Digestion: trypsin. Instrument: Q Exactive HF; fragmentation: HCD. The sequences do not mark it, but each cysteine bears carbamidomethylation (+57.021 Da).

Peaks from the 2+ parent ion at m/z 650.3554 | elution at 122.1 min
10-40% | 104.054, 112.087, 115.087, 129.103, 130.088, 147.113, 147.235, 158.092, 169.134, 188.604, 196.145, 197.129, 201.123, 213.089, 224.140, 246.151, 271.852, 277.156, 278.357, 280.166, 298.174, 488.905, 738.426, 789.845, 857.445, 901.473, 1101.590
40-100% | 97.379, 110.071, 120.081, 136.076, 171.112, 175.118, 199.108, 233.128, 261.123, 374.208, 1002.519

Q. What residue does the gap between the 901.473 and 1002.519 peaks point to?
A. That is a gap of 101.046, so it matches threonine (T) (residue mass 101.048).

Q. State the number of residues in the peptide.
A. Peptide length = 11 residues.

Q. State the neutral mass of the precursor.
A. Mass (neutral) 1298.696 Da, computed as (m/z − 1.00728) × 2.

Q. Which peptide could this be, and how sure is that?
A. TPVTYTFTITR (0.99)

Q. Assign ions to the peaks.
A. imm. R-NH3 112.087, imm. F 120.081, imm. Y 136.076, y1-NH3 158.092, a2 171.112, y1 175.118, b2 199.108, b3-H2O 280.166, b3 298.174, y7 901.473, y8 1002.519, y9 1101.590

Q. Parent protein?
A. Mastigoneme-like protein (Q8LRM7), residues 887 to 897 (shared; other genes: 1).